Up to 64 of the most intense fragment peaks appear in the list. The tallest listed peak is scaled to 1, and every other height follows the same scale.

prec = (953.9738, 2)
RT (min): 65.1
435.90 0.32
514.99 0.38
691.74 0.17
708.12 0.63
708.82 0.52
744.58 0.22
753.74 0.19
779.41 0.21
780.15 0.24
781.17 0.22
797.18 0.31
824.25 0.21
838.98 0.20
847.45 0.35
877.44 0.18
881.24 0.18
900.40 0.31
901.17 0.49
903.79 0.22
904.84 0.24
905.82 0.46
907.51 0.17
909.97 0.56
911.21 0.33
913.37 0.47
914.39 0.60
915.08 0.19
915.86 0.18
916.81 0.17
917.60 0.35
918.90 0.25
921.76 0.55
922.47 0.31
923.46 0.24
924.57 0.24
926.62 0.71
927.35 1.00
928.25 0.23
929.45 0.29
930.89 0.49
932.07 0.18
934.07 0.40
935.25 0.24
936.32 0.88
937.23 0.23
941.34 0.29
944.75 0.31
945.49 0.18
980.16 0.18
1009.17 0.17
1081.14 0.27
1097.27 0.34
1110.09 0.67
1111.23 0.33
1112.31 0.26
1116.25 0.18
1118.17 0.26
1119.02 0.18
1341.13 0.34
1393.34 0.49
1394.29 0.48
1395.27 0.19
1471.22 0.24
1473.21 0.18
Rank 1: GNVELGNITVDM(+15.99)VLGGM(+15.99)R, probability 0.90
Formula: C78H135N23O28S2; Calculated monoisotopic mass: 1905.9288 Da; Intensity explained: 16%; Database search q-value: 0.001; Precursor neutral mass: 1905.933 Da
Peak annotations: 435.90 y4; 909.97 y8; 1009.17 y9 +V; 1110.09 y10 +T; 797.18 b8; 780.15 b8-NH3; 881.24 b9-NH3; 980.16 b10-NH3; 944.75 p-H2O²⁺; 1111.23 y10 M+1

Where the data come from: For digestion, trypsin was used. Spectra were acquired by CID fragmentation. Fragment masses are of low resolution, good to about 0.5 m/z.